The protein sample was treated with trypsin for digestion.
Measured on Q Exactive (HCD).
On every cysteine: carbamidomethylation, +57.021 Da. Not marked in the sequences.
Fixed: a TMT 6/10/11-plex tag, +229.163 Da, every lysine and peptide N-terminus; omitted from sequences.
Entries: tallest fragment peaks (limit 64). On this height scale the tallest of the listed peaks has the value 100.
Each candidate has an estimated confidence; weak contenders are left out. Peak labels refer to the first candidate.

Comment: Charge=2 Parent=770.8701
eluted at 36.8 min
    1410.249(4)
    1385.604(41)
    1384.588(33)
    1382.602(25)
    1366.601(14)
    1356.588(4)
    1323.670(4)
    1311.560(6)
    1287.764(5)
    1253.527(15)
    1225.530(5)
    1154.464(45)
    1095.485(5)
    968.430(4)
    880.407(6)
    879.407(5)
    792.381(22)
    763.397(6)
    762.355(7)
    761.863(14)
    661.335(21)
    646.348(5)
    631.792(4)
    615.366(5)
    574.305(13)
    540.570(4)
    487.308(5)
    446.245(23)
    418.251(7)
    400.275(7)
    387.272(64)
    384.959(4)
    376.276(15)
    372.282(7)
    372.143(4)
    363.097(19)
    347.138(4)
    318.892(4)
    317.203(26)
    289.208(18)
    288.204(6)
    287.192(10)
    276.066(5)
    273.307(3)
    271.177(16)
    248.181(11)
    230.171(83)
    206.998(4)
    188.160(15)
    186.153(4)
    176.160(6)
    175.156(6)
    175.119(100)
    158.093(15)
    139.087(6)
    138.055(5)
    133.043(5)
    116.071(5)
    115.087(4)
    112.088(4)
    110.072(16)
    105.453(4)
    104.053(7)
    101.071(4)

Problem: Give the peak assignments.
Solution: 175.12 [y1] | 288.20 [y2] | 387.27 [y3] | 880.41 [y7] | 1095.49 [y9] | 317.20 [b1] | 446.25 [b2] | 574.31 [b3] | 661.34 [b4] | 792.38 [b5] | 879.41 [b6] | 1154.46 [b8] | 1253.53 [b9] | 1366.60 [b10] | 158.09 [y1-NH3] | 271.18 [y2-NH3] | 289.21 [a1] | 418.25 [a2] | 761.86 [prec-H2O++] | 762.36 [prec-NH3++] | 276.07 [CD internal] | 347.14 [QSM internal] | 363.10 [SCD internal] | 101.07 [Imm-Q] | 104.05 [Imm-M] | 112.09 [Imm-R-NH3] | 133.04 [Imm-C(cam)] | 230.17 [cleaved tag]

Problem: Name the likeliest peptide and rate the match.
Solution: SEQSMSCDVIR
Conf.: 99%

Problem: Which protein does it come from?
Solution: Plectin (pleca, A0A669DQE3), residues 4103 to 4113.